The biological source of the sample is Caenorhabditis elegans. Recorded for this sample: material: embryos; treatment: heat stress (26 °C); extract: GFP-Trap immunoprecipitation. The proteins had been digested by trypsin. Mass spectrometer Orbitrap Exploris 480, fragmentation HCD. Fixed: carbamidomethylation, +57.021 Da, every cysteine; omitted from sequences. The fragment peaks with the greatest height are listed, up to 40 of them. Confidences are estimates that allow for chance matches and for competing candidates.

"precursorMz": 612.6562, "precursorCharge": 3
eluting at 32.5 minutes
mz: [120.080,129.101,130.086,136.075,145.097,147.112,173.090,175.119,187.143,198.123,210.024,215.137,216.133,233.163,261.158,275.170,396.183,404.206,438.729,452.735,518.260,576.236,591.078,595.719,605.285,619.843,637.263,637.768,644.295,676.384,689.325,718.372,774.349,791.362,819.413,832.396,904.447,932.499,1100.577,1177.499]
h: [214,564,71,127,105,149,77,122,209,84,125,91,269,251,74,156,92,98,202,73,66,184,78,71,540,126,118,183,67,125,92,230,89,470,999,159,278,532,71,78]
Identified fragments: y1-H2O at 129.101 | y1-NH3 at 130.086 | imm(Y) at 136.075 | y1 at 147.112 | int(IT-CO) at 187.143 | b2-H2O at 198.123 | int(IT) at 215.137 | b2 at 216.133 | y3 at 275.170 | b7++ at 396.183 | y4 at 404.206 | y5 at 518.260 | int(PSYNN) at 576.236 | y6 at 605.285 | int(PSYNNI) at 689.325 | y7 at 718.372 | b7-NH3 at 774.349 | b7 at 791.362 | y8 at 819.413 | b8 at 904.447 | y9 at 932.499 | b10-H2O at 1100.577
Candidates, best first:
  SKPSYNNIITISNEGAK 0.99
PTMs: none | Theoretical neutral mass: 1834.9425 Da | Backbone bonds with an ion: 10 of 16 | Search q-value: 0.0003 | Source protein: Inactive angiotensin-converting enzyme-related protein (acn-1, Q18581) | Protein positions: 331-347 | Protein's organism: Caenorhabditis elegans | Order not shown by the fragments: S1-K2, P3-N7, G15-A16